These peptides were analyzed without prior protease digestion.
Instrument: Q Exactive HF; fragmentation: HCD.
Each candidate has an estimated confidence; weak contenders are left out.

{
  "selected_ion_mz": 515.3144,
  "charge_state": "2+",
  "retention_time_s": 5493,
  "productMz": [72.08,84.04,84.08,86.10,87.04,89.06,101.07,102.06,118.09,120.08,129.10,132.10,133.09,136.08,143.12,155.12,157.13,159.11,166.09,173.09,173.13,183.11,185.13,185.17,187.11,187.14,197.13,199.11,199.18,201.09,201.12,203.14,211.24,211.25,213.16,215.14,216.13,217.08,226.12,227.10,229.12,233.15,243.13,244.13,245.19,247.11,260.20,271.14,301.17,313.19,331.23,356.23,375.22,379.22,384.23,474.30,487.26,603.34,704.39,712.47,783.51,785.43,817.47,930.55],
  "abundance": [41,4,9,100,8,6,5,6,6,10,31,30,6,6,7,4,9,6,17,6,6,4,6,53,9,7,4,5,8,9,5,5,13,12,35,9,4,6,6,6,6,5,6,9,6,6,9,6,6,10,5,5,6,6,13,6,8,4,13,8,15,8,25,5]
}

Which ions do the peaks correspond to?
132.10 [y1]; 260.20 [y2]; 375.22 [y3]; 474.30 [y4]; 603.34 [y5]; 704.39 [y6]; 817.47 [y7]; 930.55 [y8]; 213.16 [b2]; 185.17 [a2]; 187.14 [internal LT-CO]; 197.13 [internal LT-H2O]; 201.12 [internal EV-CO]; 215.14 [internal LT]; 216.13 [internal DK-CO]; 229.12 [internal EV]; 244.13 [internal DK]; 72.08 [V immonium]; 84.04 [E-H2O immonium]; 84.08 [K-NH3 immonium]; 86.10 [L/I immonium]; 102.06 [E immonium]

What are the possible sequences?
VLLTEVDKL - high, 99%

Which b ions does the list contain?
b2.

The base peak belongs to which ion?
You are looking at L/I immonium at m/z 86.10, which corresponds to the immonium ion of leucine or isoleucine.